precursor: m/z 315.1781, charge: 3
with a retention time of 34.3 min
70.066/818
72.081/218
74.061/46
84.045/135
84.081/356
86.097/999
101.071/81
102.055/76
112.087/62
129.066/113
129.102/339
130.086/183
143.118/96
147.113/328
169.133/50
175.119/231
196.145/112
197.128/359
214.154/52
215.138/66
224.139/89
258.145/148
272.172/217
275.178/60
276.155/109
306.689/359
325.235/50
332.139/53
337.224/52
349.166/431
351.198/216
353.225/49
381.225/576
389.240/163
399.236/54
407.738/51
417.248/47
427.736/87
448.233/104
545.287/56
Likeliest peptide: EIRPVC[Propionamide]R
ID confidence: high, 90%
PTMs: propionamide on C6
Chemical formula: C39H70N14O11S
Monoisotopic mass: 942.5069 Da
Precursor mass error: +5.9 ppm
Matched intensity: 59%
Cleavages seen: 6 of 6
Source protein: Spliceosome RNA helicase DDX39B (DDX39B, Q13838)
Location: 234-240
Taxon: Homo sapiens
Order not shown by the fragments: none
Peak assignments: 175.12 y1, 349.17 y2, 448.23 y3, 545.29 y4, 351.20 y5^2+, 407.74 y6^2+, 399.24 b3, 332.14 y2-NH3, 381.23 b3-H2O, 102.06 a1, 215.14 a2, 169.13 internal-PV-CO, 197.13 internal-PV, 70.07 immonium P, 72.08 immonium V, 84.05 immonium E-H2O, 86.10 immonium L/I, 112.09 immonium R-NH3

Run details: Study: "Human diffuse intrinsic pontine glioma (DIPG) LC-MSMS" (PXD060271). The sample material stems from Homo sapiens. Recorded for this sample: material: cells; extract: anti-Flag immunoprecipitation. Digest: trypsin. The fragmentation method was HCD, and the measurements were made on Q Exactive HF.